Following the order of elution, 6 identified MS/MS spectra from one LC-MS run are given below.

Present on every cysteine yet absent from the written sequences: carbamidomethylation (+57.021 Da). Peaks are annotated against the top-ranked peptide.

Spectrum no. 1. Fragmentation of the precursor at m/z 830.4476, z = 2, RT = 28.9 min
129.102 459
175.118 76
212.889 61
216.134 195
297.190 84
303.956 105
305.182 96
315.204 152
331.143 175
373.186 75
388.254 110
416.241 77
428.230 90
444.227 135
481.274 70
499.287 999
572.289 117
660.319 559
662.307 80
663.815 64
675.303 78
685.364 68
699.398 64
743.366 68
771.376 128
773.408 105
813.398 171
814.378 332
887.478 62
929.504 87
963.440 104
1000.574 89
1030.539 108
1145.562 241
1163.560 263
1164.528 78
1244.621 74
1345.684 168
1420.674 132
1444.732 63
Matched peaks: 660.319 -> y6, 773.408 -> y7, 929.504 -> y9, 1030.539 -> y10, 1145.562 -> y11, 1244.621 -> y12, 1345.684 -> y13, 1444.732 -> y14, 216.134 -> b2, 315.204 -> b3, 887.478 -> b9, 1000.574 -> b10, 129.102 -> y1-H2O, 428.230 -> y8-NH3(2+), 297.190 -> b3-H2O, 771.376 -> b8-NH3
Top candidate: SKVTVDTGVIPASEEK
Probability: 99%
Not ruled out: none
Likely interfering peptide: LKGEATVSFDDPPSAK [z=2] - 305.182 -> y3, 499.287 -> b5, 699.398 -> b7, 963.440 -> y9, 1163.560 -> b11

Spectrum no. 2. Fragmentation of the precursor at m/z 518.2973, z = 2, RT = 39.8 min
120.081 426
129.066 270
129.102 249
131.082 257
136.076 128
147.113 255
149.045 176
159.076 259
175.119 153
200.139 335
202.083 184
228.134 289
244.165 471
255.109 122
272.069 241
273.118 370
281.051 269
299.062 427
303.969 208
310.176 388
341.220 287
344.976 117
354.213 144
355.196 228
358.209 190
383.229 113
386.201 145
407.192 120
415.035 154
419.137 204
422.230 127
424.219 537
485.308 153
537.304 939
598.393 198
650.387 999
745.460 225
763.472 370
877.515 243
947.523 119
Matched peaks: 147.113 -> y1, 310.176 -> y2, 424.219 -> y3, 537.304 -> y4, 650.387 -> y5, 763.472 -> y6, 877.515 -> y7, 159.076 -> b2, 273.118 -> b3, 386.201 -> b4, 129.102 -> y1-H2O, 407.192 -> y3-NH3, 947.523 -> y8-NH3, 255.109 -> b3-H2O, 131.082 -> a2, 358.209 -> a4, 200.139 -> internal NL-CO, 202.083 -> internal SN, 228.134 -> internal NL, 341.220 -> internal NLL, 136.076 -> imm(Y)
Top candidate: ASNLLLNYK
Probability: 99%
Not ruled out: none

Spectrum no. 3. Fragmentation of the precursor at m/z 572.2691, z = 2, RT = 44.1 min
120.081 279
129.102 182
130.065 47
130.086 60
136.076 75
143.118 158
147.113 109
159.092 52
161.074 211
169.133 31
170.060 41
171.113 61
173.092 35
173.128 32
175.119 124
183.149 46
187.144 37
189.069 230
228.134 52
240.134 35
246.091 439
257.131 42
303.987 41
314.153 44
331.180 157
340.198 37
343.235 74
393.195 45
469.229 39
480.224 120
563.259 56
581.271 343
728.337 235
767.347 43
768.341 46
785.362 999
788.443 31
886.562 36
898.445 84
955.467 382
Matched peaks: 175.119 -> y1, 393.195 -> y3, 480.224 -> y4, 581.271 -> y5, 728.337 -> y6, 785.362 -> y7, 898.445 -> y8, 955.467 -> y9, 189.069 -> b2, 246.091 -> b3, 767.347 -> y7-H2O, 768.341 -> y7-NH3, 469.229 -> y9-H2O(2+), 161.074 -> a2, 143.118 -> internal GL-CO, 171.113 -> internal GL, 228.134 -> internal GLG, 120.081 -> imm(F)
Top candidate: GMGLGFTSSMR
Probability: 99%
Not ruled out: none

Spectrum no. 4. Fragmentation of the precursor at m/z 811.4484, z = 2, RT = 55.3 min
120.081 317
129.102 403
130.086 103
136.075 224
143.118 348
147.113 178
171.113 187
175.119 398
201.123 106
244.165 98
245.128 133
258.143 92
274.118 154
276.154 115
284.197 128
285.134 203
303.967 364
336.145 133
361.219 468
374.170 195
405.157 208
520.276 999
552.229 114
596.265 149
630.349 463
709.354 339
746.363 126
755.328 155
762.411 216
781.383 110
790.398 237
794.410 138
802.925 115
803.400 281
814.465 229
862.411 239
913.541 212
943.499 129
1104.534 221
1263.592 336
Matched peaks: 147.113 -> y1, 276.154 -> y2, 630.349 -> y5, 814.465 -> y7, 913.541 -> y8, 596.265 -> b5, 709.354 -> b6, 129.102 -> y1-H2O, 130.086 -> y1-NH3, 258.143 -> y2-H2O, 790.398 -> b7-H2O, 802.925 -> precursor-NH3(2+), 284.197 -> internal LVA
Top candidate: (pyro)-QELQNLVAIPEKEK
Probability: 90%
Not ruled out: none

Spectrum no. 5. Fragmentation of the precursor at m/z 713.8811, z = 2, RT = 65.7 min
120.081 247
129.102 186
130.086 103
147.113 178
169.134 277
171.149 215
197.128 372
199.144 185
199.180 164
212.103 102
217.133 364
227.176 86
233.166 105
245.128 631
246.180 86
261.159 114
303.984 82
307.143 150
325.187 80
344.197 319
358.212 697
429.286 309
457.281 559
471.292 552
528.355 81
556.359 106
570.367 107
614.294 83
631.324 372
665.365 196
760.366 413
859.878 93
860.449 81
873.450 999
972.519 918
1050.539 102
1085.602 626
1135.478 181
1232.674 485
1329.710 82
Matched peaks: 147.113 -> y1, 246.180 -> y2, 860.449 -> y7, 1050.539 -> b9, 129.102 -> y1-H2O, 130.086 -> y1-NH3, 120.081 -> imm(F)
Top candidate: (pyro)-QTLIQHFQAMVK
Probability: 90%
Not ruled out: none

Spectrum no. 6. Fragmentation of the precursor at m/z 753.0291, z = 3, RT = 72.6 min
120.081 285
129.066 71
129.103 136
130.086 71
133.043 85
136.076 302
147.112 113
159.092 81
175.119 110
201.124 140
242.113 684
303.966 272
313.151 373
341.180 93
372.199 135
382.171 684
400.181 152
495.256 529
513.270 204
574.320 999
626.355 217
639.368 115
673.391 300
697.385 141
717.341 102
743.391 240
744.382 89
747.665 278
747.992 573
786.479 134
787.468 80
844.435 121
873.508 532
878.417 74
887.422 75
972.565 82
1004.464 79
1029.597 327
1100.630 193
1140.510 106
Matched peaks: 147.112 -> y1, 743.391 -> y6, 372.199 -> y6(2+), 844.435 -> y7, 1004.464 -> y8, 1140.510 -> b9, 129.103 -> y1-H2O, 130.086 -> y1-NH3, 120.081 -> imm(F), 133.043 -> imm(C(cam)), 136.076 -> imm(Y)
Top candidate: FPLMLDMYELCTPELQEK
Probability: 90%
Not ruled out: none

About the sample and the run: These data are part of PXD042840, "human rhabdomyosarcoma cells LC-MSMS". Material from Homo sapiens was analysed. Sample details: run type: blank. Enzymatic digestion was performed using trypsin. How were the spectra acquired? On Q Exactive HF, using HCD.